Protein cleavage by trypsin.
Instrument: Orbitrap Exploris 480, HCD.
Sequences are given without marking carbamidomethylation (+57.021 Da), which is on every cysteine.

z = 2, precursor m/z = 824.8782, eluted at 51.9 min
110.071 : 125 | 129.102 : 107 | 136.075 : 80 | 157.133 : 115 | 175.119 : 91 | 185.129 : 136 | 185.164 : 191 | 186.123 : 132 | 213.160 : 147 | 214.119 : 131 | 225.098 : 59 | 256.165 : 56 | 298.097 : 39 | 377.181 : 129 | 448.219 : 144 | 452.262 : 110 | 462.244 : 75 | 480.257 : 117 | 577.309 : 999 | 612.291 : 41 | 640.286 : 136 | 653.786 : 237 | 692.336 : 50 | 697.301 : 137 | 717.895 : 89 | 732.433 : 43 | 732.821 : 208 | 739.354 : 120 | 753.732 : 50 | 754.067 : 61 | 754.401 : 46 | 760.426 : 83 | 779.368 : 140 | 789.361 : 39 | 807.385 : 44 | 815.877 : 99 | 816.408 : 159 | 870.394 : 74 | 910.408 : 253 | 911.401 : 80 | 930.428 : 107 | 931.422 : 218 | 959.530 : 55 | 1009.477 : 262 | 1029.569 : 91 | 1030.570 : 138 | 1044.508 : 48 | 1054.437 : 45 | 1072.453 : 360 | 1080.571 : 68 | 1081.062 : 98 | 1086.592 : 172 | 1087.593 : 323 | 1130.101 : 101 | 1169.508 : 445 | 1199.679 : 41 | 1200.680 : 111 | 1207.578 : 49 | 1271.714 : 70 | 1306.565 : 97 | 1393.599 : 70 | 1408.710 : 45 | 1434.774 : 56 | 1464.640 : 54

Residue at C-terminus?
Arginine (R).

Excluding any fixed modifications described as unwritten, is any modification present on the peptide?
No modifications to list.

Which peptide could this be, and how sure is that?
AIASHCVMSDPASFR
Reliability: 90%

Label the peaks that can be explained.
- 110.071: imm H
- 157.133: a2
- 175.119: y1
- 185.129: b2
- 225.098: int. SH
- 256.165: b3
- 298.097: int. HC
- 452.262: a5
- 462.244: b5-H2O
- 480.257: b5
- 577.309: y5
- 612.291: a6
- 640.286: b6
- 653.786: y11(2+)
- 692.336: y6
- 697.301: y12(2+)
- 732.821: y13(2+)
- 739.354: b7
- 779.368: y7
- 789.361: y14(2+)
- 815.877: precursor-H2O(2+)
- 870.394: b8
- 910.408: y8
- 1009.477: y9
- 1054.437: b10-H2O
- 1072.453: b10
- 1169.508: b11
- 1306.565: y11
- 1393.599: y12
- 1464.640: y13
Probably co-isolated: NVYAIGPTATIRENK/2 at m/z 823.95, with b2 214.119, b3 377.181, b4 448.219, y6 760.426, y9 1029.569, y10 1086.592, y11 1199.679